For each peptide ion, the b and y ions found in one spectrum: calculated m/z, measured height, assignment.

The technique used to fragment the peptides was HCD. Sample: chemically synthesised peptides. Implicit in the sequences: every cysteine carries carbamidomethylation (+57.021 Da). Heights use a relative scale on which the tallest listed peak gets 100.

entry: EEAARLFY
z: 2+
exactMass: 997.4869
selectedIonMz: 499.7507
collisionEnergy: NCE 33
740.409 = 100.00 y6+
182.081 = 54.00 y1+
669.372 = 37.99 y5+
259.092 = 31.01 b2+
598.335 = 18.01 y4+
329.150 = 12.00 y2+
869.452 = 9.00 y7+
557.268 = 6.00 b5+
817.420 = 6.00 b7+

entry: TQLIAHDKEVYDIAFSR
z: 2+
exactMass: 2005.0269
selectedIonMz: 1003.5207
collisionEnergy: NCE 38
230.114 = 100.00 b2+
593.341 = 56.98 y5+
343.198 = 49.00 b3+
1227.637 = 25.00 y10+
1342.664 = 24.00 y11+
970.499 = 17.00 y8+
1099.542 = 15.00 y9+
871.431 = 13.00 y7+
1479.723 = 12.00 y12+
175.119 = 11.00 y1+
480.257 = 10.00 y4+
1550.760 = 10.00 y13+
740.365 = 8.00 y12++
708.367 = 7.00 y6+
456.282 = 5.00 b4+
262.151 = 4.00 y2+
409.219 = 4.00 y3+
779.405 = 4.00 b7+
664.378 = 3.00 b6+
775.884 = 3.00 y13++
888.968 = 3.00 y15++
527.319 = 2.00 b5+
832.426 = 1.00 y14++
1413.701 = 1.00 b12+
1663.844 = 1.00 y14+

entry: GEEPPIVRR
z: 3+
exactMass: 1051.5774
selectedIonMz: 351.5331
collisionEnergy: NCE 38
320.716 = 100.00 y5++
175.119 = 52.98 y1+
369.243 = 40.99 y6++
640.425 = 32.01 y5+
187.071 = 25.00 b2+
430.288 = 9.00 y3+
543.373 = 9.00 y4+
272.190 = 4.00 y4++
331.220 = 3.00 y2+
215.648 = 2.00 y3++